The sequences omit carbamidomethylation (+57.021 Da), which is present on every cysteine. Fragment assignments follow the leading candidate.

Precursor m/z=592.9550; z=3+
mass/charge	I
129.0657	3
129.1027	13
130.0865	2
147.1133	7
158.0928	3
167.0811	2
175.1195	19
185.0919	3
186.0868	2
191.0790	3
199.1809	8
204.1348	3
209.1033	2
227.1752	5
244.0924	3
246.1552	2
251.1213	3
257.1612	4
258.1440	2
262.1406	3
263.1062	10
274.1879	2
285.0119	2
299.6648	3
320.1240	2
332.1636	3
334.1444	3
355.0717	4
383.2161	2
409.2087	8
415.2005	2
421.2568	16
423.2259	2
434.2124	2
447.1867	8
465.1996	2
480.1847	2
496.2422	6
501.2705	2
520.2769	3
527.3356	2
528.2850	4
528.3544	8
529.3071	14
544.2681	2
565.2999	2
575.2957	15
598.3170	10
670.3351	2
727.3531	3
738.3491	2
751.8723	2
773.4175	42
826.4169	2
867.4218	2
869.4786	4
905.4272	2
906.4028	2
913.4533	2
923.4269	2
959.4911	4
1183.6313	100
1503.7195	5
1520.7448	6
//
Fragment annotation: 129.1027 = y1-H2O, 598.3170 = y5, 147.1133 = y1, 1520.7448 = y13, 1503.7195 = y13-NH3, 257.1612 = y2-H2O, 727.3531 = y6, 129.0657 = b2, 299.6648 = y5++, 501.2705 = y4, 130.0865 = y1-NH3, 258.1440 = y2-NH3, 670.3351 = b6, 751.8723 = y13-H2O++
Top hit: AGQQERPGPEEPPEQK
P(correct): 0.90
Mods: none
Precursor error: -0.4 ppm
Bonds covered: 7 of 15
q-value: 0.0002
Protein's organism: Streptomyces rimosus

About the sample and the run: The sample was taken from Streptomyces rimosus subsp. rimosus. Enzyme used for proteolysis: trypsin. The instrument in this experiment was Q Exactive HF. Multiply charged fragments may be listed at their singly charged m/z, since the data were charge-deconvoluted.